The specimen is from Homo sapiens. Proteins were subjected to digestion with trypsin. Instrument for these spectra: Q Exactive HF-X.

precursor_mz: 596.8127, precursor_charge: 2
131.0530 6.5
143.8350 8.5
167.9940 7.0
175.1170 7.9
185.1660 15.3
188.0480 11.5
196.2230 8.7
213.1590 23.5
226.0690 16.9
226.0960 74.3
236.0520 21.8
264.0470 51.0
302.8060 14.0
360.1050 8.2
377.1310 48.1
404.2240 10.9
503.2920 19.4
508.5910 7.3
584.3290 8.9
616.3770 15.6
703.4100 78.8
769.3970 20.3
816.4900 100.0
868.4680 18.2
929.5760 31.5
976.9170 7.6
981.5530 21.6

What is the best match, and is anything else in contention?
1. NC[Methylthio]IISLVTQR [secure]

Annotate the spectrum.
- y1, 175.12
- y3, 404.22
- y4, 503.29
- y5, 616.38
- y6, 703.41
- y7, 816.49
- y8, 929.58
- b2, 264.05
- b3, 377.13
- b3-NH3, 360.11
- a2, 236.05
- int LV-CO, 185.17
- int LV, 213.16

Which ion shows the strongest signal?
That's y7 at m/z 816.4900, in other words the last 7 residues (ISLVTQR), charge 1+.